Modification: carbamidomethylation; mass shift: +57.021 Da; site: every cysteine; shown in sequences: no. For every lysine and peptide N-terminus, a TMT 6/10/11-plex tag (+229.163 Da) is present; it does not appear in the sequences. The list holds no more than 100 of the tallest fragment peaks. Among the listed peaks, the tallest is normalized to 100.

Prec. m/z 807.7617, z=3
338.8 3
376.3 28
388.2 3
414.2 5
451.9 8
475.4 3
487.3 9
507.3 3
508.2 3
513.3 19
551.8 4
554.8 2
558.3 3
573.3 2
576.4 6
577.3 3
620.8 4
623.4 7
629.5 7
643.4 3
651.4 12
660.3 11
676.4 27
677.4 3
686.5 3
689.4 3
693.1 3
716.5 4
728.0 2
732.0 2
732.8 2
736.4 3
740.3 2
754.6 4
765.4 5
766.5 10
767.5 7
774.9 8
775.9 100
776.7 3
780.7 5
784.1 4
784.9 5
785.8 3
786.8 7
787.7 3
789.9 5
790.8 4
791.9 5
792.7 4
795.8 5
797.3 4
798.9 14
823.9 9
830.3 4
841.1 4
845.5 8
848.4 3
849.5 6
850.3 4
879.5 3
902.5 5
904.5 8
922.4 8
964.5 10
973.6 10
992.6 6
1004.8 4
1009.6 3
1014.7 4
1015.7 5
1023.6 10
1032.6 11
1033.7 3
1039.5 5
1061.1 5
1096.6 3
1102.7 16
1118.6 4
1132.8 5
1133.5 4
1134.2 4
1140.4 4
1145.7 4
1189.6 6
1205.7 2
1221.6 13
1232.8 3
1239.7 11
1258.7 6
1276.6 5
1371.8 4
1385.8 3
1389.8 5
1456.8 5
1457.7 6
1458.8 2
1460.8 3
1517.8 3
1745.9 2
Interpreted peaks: 376.3 y1 | 513.3 y2 | 676.4 y3 | 904.5 y5 | 1032.6 y6 | 1145.7 y7 | 1232.8 y8 | 660.3 y9++ | 1061.1 y18++ | 558.3 b4 | 629.5 b5 | 716.5 b6 | 845.5 b7 | 902.5 b8 | 973.6 b9 | 487.3 b9++ | 1102.7 b10 | 551.8 b10++ | 1189.6 b11 | 1276.6 b12 | 1389.8 b13 | 1517.8 b14 | 823.9 b15++ | 1745.9 b16 | 1023.6 b18++ | 1258.7 b12-H2O | 1371.8 b13-H2O | 651.4 y9-H2O++ or y16+++ | 677.4 y3 isotope | 1033.7 y6 isotope
Leading candidate: AIGSASEGAQ(+0.98)SSLQEVYHK, probability 0.99
Chemical formula: C99[13C]8H171N25[15N]2O36
Calculated mass: 2420.2589 Da
Precursor mass error: +1.8 ppm
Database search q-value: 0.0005
From protein: Proteasome subunit alpha type-5 (PSMA5, P28066)
Neutral mass: 2420.263 Da
Order not fixed by the main ion series: I2-S4

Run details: This one is from Homo sapiens. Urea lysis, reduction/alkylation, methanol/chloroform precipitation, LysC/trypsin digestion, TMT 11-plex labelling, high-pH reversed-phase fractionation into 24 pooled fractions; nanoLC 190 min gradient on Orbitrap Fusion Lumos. Conditions of this sample: run type: fraction series; strain: Jurkat; material: cells; health: T-cell acute lymphoblastic leukemia cell line; time: 4 hours; tmt channels: vehicle (DMSO) x3, ALV1 1 µM, ALV2 1 µM; fraction: 8. Digestion of the proteins employed trypsin. Tandem mass spectra were obtained on Orbitrap Fusion Lumos by means of CID fragmentation. Fragment m/z values are accurate only to about 0.5.